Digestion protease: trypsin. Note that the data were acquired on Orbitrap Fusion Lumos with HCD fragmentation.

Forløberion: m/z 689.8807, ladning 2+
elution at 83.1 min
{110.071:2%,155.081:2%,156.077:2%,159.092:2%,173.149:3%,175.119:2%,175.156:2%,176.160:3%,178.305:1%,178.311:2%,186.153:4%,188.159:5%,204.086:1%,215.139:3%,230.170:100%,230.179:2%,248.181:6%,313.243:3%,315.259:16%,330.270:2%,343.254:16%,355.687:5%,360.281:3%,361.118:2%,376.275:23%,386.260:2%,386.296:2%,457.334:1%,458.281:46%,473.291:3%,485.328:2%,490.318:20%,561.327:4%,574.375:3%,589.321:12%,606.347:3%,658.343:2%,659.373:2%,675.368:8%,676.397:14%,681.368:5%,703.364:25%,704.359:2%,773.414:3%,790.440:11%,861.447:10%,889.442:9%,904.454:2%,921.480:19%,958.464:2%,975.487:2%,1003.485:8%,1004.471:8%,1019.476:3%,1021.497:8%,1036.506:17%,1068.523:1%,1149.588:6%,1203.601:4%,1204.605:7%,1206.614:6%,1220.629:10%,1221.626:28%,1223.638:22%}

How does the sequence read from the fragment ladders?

For the precursor at m/z 689.8807 in charge state 2+, the neutral mass is 1377.747 Da.

y series, reading in from the C-terminus, initial value water plus a proton (19.018):
y1 376.275: +357.257 = K(+229.16)
y2 490.318: +114.043 = N
y3 676.397: +186.079 = W
y4 790.440: +114.043 = N
y5 921.480: +131.040 = M
y6 1036.506: +115.026 = D
End of the y ladder to MH+: 342.25 = L/I with the terminal +229.16

b ions, from the N-terminus, starting at a proton (1.007):
b1 343.254: +342.247 = L/I with the terminal +229.16
b2 458.281: +115.027 = D
b3 589.321: +131.040 = M
b4 703.364: +114.043 = N
b5 889.442: +186.078 = W
b6 1003.485: +114.043 = N
From the end of the b ladder to the whole peptide (MH+, less water): 357.26 = K(+229.16)

Matched to [TMT6plex]-IDMNWNK[TMT6plex], 1377.748 Da calc. Telling L from I takes more than these masses.

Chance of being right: 99%
Peaks accounted for: imm W 159.09, tag ion 230.17, a1+ 315.26, b1+ 343.25, internal-DMN 361.12, y1+ 376.28, b2+ 458.28, y2-NH3+ 473.29, y2+ 490.32, a3+ 561.33, b3+ 589.32, y3-NH3+ 659.37, a4+ 675.37, y3+ 676.40, prec-NH3++ 681.37, b4+ 703.36, y4-NH3+ 773.41, y4+ 790.44, a5+ 861.45, b5+ 889.44, y5-NH3+ 904.45, y5+ 921.48, a6+ 975.49, b6+ 1003.49, y6-NH3+ 1019.48, y6+ 1036.51